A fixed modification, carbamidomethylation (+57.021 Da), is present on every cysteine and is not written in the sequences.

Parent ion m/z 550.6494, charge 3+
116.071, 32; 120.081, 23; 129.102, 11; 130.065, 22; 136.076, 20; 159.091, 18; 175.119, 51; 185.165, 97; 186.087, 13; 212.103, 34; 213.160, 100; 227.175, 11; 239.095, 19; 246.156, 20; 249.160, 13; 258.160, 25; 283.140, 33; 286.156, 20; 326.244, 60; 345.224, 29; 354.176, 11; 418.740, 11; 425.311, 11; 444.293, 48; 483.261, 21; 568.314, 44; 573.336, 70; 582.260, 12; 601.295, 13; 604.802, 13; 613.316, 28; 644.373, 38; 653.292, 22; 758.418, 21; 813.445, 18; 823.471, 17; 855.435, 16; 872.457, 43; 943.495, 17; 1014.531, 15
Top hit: VLLVPNAANNAEVVAR
Match confidence: very high
Not ruled out: -
PTMs: none
Formula: C72H124N22O22
Calculated mass: 1648.9261 Da
Error: +0.2 ppm
Intensity explained: 69%
Backbone bonds with an ion: 13 of 15
Source protein: Aminomethyltransferase (gcvT, Q0RFF6)
Order taken from the database: V1-L2, P5-N6
Peak assignments:
175.119 → y1
246.156 → y2
345.224 → y3
444.293 → y4
573.336 → y5
644.373 → y6
758.418 → y7
872.457 → y8
943.495 → y9
1014.531 → y10
613.316 → y12++
213.160 → b2
326.244 → b3
425.311 → b4
855.435 → y8-NH3
604.802 → y12-NH3++
185.165 → a2
186.087 → NA internal
212.103 → PN internal
227.175 → LL internal
283.140 → PNA internal
354.176 → PNAA internal
582.260 → PNAANN internal

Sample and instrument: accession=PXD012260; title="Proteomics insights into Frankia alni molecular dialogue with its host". The biological source of the sample is Frankia alni ACN14a. Enzyme: trypsin. Mass spectrometer used: Q Exactive.